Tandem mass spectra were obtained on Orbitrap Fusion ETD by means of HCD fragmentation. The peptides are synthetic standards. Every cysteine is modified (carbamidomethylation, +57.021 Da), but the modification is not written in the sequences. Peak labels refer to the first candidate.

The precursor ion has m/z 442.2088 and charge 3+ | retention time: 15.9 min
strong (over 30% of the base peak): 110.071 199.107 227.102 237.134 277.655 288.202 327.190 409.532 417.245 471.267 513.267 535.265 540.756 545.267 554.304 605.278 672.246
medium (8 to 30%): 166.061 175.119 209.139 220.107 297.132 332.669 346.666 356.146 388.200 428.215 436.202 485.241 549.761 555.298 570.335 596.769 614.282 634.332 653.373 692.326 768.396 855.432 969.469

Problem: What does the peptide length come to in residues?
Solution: 11 residues in total.

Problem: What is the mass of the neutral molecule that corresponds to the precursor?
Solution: 1323.605 Da = 3 × (m/z − 1.00728).

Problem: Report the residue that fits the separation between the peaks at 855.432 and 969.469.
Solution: The spacing of 114.037 matches asparagine (N), whose residue mass is 114.043.

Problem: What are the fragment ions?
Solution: y1 +R = 175.119, y2 +L = 288.202, y3 +E = 417.245, y4 +H = 554.304, y4^2 = 277.655, y5 +V = 653.373, y5^2 = 327.190, y6 +D = 768.396, y7 +S = 855.432, y7^2 = 428.215, y8 +N = 969.469, y8^2 = 485.241, y9^2 +E = 549.761, y10^2 +E = 614.282, b2 +PE = 227.102, b3 +E = 356.146, b6 +NSD = 672.246, y9-H2O^2 = 540.756, y10-H2O^2 = 605.278, a2 = 199.107, p-H2O^3 = 436.202, int(VH-CO) = 209.139, int(VH) = 237.134, H immonium = 110.071, y4+i = 555.298

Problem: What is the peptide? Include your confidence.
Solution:
- PEENSDVHELR 99%

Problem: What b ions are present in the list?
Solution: b2, b3 and b6.